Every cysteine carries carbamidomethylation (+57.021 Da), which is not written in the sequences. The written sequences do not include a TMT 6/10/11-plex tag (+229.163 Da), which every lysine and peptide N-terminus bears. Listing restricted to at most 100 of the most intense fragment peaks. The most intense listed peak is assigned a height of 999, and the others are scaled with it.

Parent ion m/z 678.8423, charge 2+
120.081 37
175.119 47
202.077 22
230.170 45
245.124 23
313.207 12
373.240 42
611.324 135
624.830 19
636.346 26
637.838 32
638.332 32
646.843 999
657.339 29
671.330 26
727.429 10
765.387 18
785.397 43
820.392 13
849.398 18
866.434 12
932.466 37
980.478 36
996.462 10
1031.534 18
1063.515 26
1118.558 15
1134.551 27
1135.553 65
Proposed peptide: M(+15.99)NTEQFVSR
Reliability: good
Runners-up: none
Modifications: oxidation on M1; Chemical formula: C54[13C]4H94N15[15N]O19S; Calculated monoisotopic mass: 1355.6706 Da; Precursor mass error: -0.4 ppm; Backbone bonds with an ion: 7 of 8; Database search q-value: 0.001; Neutral mass: 1355.670 Da
Annotated peaks:
646.843,precursor-CH4SO^2
175.119,y1
230.170,cleaved tag
785.397,b5-CH4SO
120.081,immonium F
932.466,b6-CH4SO
980.478,y8
657.339,b4-CH4SO
636.346,y5
245.124,y2-NH3
765.387,y6
1031.534,b7-CH4SO
849.398,b5
1118.558,b8-CH4SO
866.434,y7
996.462,b6

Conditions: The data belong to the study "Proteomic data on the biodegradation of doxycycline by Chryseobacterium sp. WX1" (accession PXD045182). Material from Chryseobacterium sp. P567 was analysed. Conditions of this sample: strain: WX1; material: cells; time: 24 h; medium: doxycycline degradation medium. Proteolysis was carried out with trypsin. The instrument was Orbitrap Exploris 480, and the fragmentation method was HCD.